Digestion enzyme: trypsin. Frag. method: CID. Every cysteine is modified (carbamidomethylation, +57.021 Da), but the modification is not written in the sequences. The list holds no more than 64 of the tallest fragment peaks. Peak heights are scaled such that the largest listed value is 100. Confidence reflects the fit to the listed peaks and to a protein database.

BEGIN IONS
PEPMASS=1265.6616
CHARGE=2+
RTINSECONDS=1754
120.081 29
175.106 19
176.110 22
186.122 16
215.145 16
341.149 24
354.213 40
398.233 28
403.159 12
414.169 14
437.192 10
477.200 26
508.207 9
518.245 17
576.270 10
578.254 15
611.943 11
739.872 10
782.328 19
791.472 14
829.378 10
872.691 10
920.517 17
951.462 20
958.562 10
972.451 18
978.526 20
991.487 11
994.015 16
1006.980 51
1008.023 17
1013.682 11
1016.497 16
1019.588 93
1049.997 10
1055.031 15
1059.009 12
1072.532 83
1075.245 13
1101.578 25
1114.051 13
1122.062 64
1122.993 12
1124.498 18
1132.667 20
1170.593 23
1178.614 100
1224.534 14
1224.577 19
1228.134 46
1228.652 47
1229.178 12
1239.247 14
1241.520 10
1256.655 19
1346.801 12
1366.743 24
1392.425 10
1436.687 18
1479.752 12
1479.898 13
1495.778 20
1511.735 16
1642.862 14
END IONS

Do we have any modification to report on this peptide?
Modifications to report: none.

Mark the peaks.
{"175.106": "y2", "1511.735": "y14", "186.122": "b2", "354.213": "b4", "791.472": "b8", "920.517": "b9", "1019.588": "b10", "1366.743": "b13", "1495.778": "b14", "1642.862": "b15", "1072.532": "b20²⁺", "1122.062": "b21²⁺", "1178.614": "b22²⁺", "1228.134": "b23²⁺", "739.872": "b14-NH3²⁺", "1006.980": "b19-H2O²⁺", "1256.655": "precursor-H2O²⁺", "477.200": "PSYE internal", "120.081": "imm(F)"}

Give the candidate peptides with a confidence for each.
  KGPAPLNLEVPSYEFTGDDLVIVG (very high)

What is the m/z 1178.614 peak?
The signal at m/z 1178.614 corresponds to b22²⁺, namely the first 22 residues (KGPAPLNLEVPSYEFTGDDLVI), charge 2+.

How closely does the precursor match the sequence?
Compared with the calculated m/z (1265.6574), the error amounts to +3.3 ppm.

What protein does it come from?
Cytochrome b-c1 complex subunit Rieske, mitochondrial (UQCRFS1, F6QGE9), residues 251 to 274; the same sequence is also encoded elsewhere (other genes: 1).

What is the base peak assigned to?
m/z 1178.614 corresponds to b22²⁺, i.e. the first 22 residues (KGPAPLNLEVPSYEFTGDDLVI), charge 2+.